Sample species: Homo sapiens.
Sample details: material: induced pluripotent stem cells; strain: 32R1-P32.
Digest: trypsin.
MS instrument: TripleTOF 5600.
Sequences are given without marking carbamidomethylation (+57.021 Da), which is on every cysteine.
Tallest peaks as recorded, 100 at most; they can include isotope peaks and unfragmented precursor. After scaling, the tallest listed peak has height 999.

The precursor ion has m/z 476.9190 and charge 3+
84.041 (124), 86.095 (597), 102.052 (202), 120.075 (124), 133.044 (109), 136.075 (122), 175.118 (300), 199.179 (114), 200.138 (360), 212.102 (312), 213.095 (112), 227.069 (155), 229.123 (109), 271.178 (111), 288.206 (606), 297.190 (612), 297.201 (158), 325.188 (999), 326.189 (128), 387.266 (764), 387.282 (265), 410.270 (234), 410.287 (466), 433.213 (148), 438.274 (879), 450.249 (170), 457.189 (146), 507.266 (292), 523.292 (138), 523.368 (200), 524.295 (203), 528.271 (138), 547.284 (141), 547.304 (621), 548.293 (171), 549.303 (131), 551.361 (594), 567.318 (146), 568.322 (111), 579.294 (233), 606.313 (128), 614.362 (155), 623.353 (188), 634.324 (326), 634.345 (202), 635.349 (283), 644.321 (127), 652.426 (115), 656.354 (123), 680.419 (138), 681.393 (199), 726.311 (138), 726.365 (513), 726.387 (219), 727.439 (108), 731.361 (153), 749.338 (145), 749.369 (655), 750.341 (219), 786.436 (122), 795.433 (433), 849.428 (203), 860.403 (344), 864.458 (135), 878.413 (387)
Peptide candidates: {"IPGGIIEDSCVLR": "very strong"}
Modified residues: only the fixed ones
Formula: C61H105N17O20S
Bonds covered: 9 of 12
Order taken from the database: I1-G4
Assignments:
86.095,Imm-L/I
133.044,Imm-C(cam)
175.118,y1
212.102,internal PGG
271.178,y2-NH3
288.206,y2
325.188,b4
326.189,b4 iso1
387.266,y3
438.274,b5
547.304,y4
551.361,b6
567.318,internal PGGIIE
568.322,internal PGGIIE iso1
634.324,y5
731.361,y6-H2O
749.369,y6
795.433,b8
860.403,y7-H2O
864.458,b9-H2O
878.413,y7